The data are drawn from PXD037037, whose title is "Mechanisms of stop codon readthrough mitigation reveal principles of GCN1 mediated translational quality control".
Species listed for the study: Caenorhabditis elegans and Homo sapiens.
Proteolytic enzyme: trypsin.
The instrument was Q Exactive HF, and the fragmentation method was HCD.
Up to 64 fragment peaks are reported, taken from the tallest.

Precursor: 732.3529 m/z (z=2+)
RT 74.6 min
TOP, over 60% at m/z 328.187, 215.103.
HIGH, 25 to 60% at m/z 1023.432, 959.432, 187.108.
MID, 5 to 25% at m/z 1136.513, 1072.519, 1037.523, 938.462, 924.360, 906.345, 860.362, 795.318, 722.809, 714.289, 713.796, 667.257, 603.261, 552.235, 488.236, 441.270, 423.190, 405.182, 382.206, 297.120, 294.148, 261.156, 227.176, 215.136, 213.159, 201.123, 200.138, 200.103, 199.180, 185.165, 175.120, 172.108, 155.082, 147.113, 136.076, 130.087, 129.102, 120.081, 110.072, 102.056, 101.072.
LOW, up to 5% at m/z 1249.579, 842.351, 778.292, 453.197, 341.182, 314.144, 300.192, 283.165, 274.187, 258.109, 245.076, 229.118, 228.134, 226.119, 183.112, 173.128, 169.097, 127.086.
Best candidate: DVIIVEQDEEM[Oxidation]K, 99%
PTMs: oxidation on M11; Precursor mass error: +3.5 ppm; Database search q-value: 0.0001; Source protein: UDP-glucuronosyltransferase (ugt-26, H2KYQ0); Neutral mass: 1462.691 Da; Order not shown by the fragments: D1-V2
Labelled peaks: 147.113 y1; 294.148 y2; 423.190 y3; 552.235 y4; 667.257 y5; 795.318 y6; 924.360 y7; 1023.432 y8; 1136.513 y9; 215.103 b2; 328.187 b3; 441.270 b4; 129.102 y1-H2O; 130.087 y1-NH3; 405.182 y3-H2O; 488.236 y4-CH4SO; 603.261 y5-CH4SO; 778.292 y6-NH3; 860.362 y7-CH4SO; 906.345 y7-H2O; 959.432 y8-CH4SO; 1072.519 y9-CH4SO; 187.108 a2; 300.192 a3; 185.165 internal-VI-CO; 199.180 internal-II-CO; 201.123 internal-VE-CO; 213.159 internal-VI; 227.176 internal-II; 229.118 internal-VE; 245.076 internal-DE; 258.109 internal-EQ; 101.072 imm Q; 102.056 imm E